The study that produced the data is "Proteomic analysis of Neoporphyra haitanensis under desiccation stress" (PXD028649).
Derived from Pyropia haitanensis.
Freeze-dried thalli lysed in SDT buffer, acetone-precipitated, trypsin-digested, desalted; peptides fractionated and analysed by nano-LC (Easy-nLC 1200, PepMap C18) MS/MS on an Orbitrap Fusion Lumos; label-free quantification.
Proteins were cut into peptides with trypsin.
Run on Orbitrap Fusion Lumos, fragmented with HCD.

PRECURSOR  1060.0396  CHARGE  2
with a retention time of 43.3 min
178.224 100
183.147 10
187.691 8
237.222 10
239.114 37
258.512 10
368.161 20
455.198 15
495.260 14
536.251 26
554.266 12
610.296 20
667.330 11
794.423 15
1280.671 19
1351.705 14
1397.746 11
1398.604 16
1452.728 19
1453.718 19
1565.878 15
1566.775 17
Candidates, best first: no confident match